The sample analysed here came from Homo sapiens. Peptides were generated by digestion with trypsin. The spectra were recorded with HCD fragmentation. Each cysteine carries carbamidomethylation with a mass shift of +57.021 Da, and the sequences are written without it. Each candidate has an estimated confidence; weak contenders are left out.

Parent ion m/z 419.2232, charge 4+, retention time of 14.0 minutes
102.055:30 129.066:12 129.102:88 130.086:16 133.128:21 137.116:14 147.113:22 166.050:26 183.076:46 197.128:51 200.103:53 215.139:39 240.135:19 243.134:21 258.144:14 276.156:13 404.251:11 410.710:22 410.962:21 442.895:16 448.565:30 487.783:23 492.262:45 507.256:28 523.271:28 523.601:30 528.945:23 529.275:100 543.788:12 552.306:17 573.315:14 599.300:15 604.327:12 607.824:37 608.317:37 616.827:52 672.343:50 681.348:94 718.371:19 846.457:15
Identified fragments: 102.055 [imm E], 129.102 [y1-H2O], 130.086 [y1-NH3], 147.113 [y1], 183.076 [b2-NH3], 200.103 [b2], 215.139 [int. IE-CO], 243.134 [int. IE], 258.144 [y2-H2O], 276.156 [y2], 404.251 [y3], 487.783 [y8 2+], 492.262 [y12 3+], 543.788 [y9-NH3 2+], 552.306 [y9 2+], 604.327 [y5], 607.824 [y10-H2O 2+], 608.317 [y10-NH3 2+], 616.827 [y10 2+], 672.343 [y11-H2O 2+], 681.348 [y11 2+], 718.371 [y6]
Ranked matches: {"AQIEEEKKNAEKEK": "confident"}
Mods: none | Theoretical neutral mass: 1672.8632 Da | Mass error: +0.3 ppm | Matched intensity: 61% | Protein match: N-alpha-acetyltransferase 15, NatA auxiliary subunit (NAA15, Q9BXJ9) | Residues: 606-619